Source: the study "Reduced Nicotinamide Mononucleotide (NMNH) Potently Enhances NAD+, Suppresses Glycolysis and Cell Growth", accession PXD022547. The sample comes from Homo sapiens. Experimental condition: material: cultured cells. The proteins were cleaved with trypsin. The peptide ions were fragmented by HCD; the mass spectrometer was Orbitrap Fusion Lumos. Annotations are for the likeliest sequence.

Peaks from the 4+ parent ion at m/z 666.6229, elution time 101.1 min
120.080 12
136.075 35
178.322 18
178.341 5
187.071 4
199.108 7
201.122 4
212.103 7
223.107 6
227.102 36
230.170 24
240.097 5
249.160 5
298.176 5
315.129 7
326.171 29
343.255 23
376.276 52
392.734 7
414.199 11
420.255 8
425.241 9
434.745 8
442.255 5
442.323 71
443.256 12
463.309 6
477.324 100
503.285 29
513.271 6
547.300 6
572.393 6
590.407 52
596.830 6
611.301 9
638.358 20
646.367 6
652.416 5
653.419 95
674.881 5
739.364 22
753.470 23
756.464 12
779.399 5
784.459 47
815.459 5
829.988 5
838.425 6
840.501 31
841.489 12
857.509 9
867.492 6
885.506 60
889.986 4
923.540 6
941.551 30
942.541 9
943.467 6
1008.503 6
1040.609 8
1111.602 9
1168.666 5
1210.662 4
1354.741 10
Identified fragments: 376.276 [y1+], 477.324 [y2+], 590.407 [y3+], 753.470 [y4+], 840.501 [y5+], 941.551 [y6+], 1040.609 [y7+], 1354.741 [y10+], 889.986 [y14++], 343.255 [b1+], 442.323 [b2+], 653.419 [b4+], 784.459 [b5+], 885.506 [b6+], 1111.602 [b8+], 1210.662 [b9+], 572.393 [y3-H2O+], 923.540 [y6-H2O+], 867.492 [b6-H2O+], 756.464 [a5+], 857.509 [a6+], 187.071 [internal GE], 199.108 [internal TP], 201.122 [internal VT], 212.103 [internal PN], 227.102 [internal PE], 315.129 [internal GEQ], 326.171 [internal PEV], 414.199 [internal VGEQ], 425.241 [internal PEVV], 611.301 [internal PEVVGE], 136.075 [imm. Y], 230.170 [cleaved tag]
Candidate: (+229.16)-LVPNMTPEVVGEQVTSYLTK(+229.16)
Conf.: 99%
PTMs: a TMT 6/10/11-plex tag on the N-terminus and a TMT 6/10/11-plex tag on K20
Chemical formula: C114[13C]8H201N25[15N]2O36S
Monoisotopic mass: 2662.4657 Da
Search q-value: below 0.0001
Protein match: Cytosolic non-specific dipeptidase (CNDP2, Q96KP4)
Protein positions: 344-363
Species: Homo sapiens
Observed mass: 2662.462 Da
Order taken from the database: P3-N4, P7-E8, G11-Q13